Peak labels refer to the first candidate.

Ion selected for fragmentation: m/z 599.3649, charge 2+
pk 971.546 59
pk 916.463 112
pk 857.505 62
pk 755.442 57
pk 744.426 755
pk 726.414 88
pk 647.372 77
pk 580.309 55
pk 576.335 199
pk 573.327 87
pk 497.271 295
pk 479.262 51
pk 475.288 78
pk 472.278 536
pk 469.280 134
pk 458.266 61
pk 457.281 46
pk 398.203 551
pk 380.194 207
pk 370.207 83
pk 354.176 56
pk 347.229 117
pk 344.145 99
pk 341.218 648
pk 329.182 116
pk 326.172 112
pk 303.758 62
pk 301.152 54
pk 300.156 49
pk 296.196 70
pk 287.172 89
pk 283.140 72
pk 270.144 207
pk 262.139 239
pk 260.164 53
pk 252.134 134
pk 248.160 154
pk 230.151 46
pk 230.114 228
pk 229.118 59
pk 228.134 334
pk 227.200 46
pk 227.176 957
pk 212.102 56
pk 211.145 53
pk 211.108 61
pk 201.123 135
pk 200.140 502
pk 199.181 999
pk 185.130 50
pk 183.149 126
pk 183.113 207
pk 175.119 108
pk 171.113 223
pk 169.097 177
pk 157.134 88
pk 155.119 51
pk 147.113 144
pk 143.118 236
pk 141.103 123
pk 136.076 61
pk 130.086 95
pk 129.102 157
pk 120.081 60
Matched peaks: 147.113 is y1 +K; 248.160 is y2 +T; 347.229 is y3 +V; 475.288 is y4 +Q; 576.335 is y5 +T; 647.372 is y6 +A; 744.426 is y7 +P; 857.505 is y8 +I; 971.546 is y9 +N; 227.176 is b2 +LL; 341.218 is b3 +N; 129.102 is y1-H2O; 130.086 is y1-NH3; 230.151 is y2-H2O; 457.281 is y4-H2O; 458.266 is y4-NH3; 726.414 is y7-H2O; 199.181 is a2; 141.103 is internal-PA-CO; 169.097 is internal-PA; 183.113 is internal-VT-H2O; 183.149 is internal-IP-CO; 200.140 is internal-LN-CO; 201.123 is internal-VT; 211.145 is internal-IP; 212.102 is internal-TQ-H2O; 228.134 is internal-LN; 230.114 is internal-TQ; 252.134 is internal-PAT-H2O; 270.144 is internal-PAT; 283.140 is internal-ATQ-H2O; 301.152 is internal-ATQ; 329.182 is internal-TQV; 398.203 is internal-PATQ; 497.271 is internal-PATQV
Candidates:
1) LLNIPATQVTK - 99%
Elemental formula: C54H96N14O16
Cleavages seen: 9 of 10
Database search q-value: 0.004
Precursor neutral mass: 1196.715 Da
Order not shown by the fragments: none

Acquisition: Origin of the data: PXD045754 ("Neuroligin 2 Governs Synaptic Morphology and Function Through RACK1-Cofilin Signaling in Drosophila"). Species: Drosophila melanogaster. The study asks how Drosophila Neuroligin 2 (DNlg2) controls F-actin assembly at the neuromuscular junction. Mass spectrometry was used to find DNlg2-interacting proteins. One experiment used GFP-Trap pull-down of EGFP-tagged DNlg2 against a GFP-only control. The other used GST pull-downs of the extracellular and intracellular DNlg2 fragments incubated with adult fly head lysate. Sample conditions: extract: affinity pull-down. The protease here was trypsin. Instrument: Q Exactive; fragmentation: HCD.